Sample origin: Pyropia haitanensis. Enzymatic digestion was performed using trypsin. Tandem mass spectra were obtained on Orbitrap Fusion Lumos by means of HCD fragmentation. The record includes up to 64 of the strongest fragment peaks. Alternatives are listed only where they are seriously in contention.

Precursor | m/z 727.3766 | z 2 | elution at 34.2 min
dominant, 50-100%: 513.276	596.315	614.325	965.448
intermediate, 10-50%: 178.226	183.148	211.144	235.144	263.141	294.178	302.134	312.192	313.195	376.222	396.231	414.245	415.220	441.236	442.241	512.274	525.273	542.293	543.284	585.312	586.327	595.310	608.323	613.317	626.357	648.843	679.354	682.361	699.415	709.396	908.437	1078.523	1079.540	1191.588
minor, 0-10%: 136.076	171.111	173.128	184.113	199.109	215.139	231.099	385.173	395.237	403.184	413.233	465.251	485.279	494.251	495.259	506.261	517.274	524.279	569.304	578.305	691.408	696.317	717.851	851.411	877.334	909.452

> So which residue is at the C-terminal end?
Arginine [R].

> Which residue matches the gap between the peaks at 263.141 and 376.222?
A residue mass of 113.084, that of leucine or isoleucine (L/I), matches the observed gap of 113.081.

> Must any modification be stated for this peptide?
Yes, specifically deamidation on N8.

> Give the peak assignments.
- 608.32: y6+
- 679.35: y7+ +A
- 851.41: y9+ +GN[Deamidated]
- 908.44: y10+ +G
- 965.45: y11+ +G
- 1078.52: y12+ +L
- 1191.59: y13+ +I
- 596.32: y13++
- 263.14: b2+ +YV
- 376.22: b3+ +I
- 235.14: a2+
- 136.08: imm. Y

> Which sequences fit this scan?
YVILGGGN[Deamidated]AAGYAAR [0.98]

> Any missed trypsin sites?
None.

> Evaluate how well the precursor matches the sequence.
Theoretical m/z = 727.3753, thus error = +1.7 ppm.